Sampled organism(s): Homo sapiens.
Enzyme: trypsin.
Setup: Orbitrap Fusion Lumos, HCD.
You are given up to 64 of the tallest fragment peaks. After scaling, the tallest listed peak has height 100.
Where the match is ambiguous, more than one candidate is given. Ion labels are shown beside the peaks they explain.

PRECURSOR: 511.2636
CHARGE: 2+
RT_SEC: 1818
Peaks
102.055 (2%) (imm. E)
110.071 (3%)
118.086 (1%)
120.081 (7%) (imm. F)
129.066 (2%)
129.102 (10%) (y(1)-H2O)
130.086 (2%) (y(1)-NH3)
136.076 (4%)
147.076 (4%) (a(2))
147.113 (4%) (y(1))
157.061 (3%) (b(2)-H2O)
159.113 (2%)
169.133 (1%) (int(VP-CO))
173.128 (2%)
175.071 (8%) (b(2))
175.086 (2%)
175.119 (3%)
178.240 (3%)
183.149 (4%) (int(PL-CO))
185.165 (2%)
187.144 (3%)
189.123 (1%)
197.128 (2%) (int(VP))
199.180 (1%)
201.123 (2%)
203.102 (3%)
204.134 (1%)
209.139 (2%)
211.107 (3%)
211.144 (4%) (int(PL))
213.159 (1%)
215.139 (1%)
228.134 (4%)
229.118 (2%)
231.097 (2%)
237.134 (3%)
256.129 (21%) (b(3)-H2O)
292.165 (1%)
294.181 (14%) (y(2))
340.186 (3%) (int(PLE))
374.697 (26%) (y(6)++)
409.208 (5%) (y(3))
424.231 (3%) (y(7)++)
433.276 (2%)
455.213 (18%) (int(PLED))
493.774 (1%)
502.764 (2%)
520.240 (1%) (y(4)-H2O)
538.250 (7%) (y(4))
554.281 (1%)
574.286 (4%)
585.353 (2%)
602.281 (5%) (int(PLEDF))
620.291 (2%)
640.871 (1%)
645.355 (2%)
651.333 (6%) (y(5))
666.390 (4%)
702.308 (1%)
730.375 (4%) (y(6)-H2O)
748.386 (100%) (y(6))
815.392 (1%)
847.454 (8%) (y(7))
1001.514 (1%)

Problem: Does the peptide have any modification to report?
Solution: None to report.

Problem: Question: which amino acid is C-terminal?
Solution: Residue: lysine (K).

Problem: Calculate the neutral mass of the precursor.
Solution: The neutral mass is 1020.513 Da, from (m/z − 1.00728) × 2.

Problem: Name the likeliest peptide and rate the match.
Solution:
  SSVPLEDFK (very strong, 99%)

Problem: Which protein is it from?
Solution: 2-oxoglutarate dehydrogenase-like, mitochondrial (OGDHL, Q9ULD0), residues 609 to 617.